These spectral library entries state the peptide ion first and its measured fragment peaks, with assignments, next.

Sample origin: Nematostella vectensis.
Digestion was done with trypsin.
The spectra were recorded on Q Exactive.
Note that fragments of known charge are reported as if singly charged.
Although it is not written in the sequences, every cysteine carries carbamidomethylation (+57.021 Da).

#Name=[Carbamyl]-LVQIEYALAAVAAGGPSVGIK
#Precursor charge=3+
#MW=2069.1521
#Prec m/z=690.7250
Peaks
    143.119=6 <internal AV-CO>
    144.302=5
    147.113=8 <y1>
    157.097=60 <b1>
    171.113=6 <internal AV>
    175.119=10
    176.052=5
    185.165=6
    201.122=5
    228.134=27 <internal VQ>
    242.150=6 <internal QI>
    253.471=10
    256.165=32 <b2>
    272.071=5
    299.138=6
    317.216=8 <y3>
    327.148=7
    329.198=5 <y7²⁺>
    341.218=13 <internal VQI>
    364.151=5 <internal EYA>
    372.194=6
    384.223=25 <b3>
    401.187=5
    422.216=6
    457.163=6
    480.267=8
    497.310=11 <b4>
    498.191=6
    635.354=9
    657.386=12 <y7>
    680.867=8
    692.368=9
    709.340=7
    714.414=100 <y8>
    740.389=7
    785.451=75 <y9>
    798.093=8
    798.745=8
    856.491=68 <y10>
    860.447=13 <b7>
    893.464=11
    894.473=11
    899.044=6
    911.173=8
    955.560=10 <y11>
    959.516=10
    1026.595=14 <y12>
    1227.572=7
    2166.127=18
    2262.124=25
    2279.169=42
$$$$
How sure: probable, 90%

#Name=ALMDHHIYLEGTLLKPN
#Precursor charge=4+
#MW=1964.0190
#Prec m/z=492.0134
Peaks
    136.076=54 <immonium Y>
    147.113=10
    157.134=32 <a2>
    169.134=5
    178.053=17
    185.129=10 <b2>
    187.144=8 <internal TL-CO>
    202.065=6
    213.087=8 <y2-NH3>
    215.140=5 <internal TL>
    226.155=6 <internal KP>
    230.113=100 <y2>
    235.107=5
    242.186=9 <internal LK>
    243.134=6 <internal LE>
    246.127=9
    249.160=49 <internal IY-CO>
    254.150=6
    263.103=7
    277.154=21 <internal IY>
    312.022=12
    313.020=23
    331.176=17
    358.208=26 <y3>
    361.186=5
    386.203=5
    463.228=9
    471.293=46 <y4>
    521.191=6 <internal MDHH>
    539.265=7
    562.299=6
    584.377=17 <y5>
    634.265=8
    663.350=12
    677.325=8
    691.354=5
    705.313=23 <b6>
    709.366=38
    710.386=7
    723.383=8
    724.437=9 <y7-H2O>
    769.342=7
    790.402=11 <a7>
    797.336=16
    818.398=33 <b7>
    838.409=6
    879.392=9
    910.425=15
    950.433=26
    953.464=16 <a8>
    978.463=6
    981.460=54 <b8>
    991.524=7
    1021.499=8
    1039.470=6
    1049.499=21
    1066.550=7 <a9>
    1094.547=26 <b9>
    1152.546=6
    1223.584=15 <b10>
    1280.607=14 <b11>
    1335.647=5
    1363.646=11 <b12-H2O>
    2181.143=6
$$$$
How sure: secure, 99%